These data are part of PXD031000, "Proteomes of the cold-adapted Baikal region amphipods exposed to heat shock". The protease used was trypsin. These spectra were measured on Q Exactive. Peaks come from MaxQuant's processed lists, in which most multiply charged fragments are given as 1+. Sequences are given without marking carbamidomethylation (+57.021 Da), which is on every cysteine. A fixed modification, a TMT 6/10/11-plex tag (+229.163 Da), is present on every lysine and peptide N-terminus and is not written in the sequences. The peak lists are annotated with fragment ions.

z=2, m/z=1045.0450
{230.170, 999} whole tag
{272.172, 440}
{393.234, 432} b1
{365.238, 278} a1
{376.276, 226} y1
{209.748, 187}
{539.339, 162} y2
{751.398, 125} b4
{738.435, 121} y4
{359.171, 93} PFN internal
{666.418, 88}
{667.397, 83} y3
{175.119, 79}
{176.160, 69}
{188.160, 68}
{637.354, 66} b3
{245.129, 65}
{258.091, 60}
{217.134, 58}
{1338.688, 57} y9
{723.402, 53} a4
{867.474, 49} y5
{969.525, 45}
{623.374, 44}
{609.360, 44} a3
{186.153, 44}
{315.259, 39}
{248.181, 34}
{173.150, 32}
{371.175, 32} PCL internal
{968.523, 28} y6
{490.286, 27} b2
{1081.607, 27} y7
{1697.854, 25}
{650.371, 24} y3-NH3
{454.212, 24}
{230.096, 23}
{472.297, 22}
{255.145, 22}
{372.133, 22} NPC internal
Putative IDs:
1. YPFNPCLTEAQYK: 99%
Mods: only the fixed ones; Share of listed intensity explained: 67%; Backbone bonds with an ion: 11 of 12; Termini: one end was not made by the enzyme; Order taken from the database: P5-C6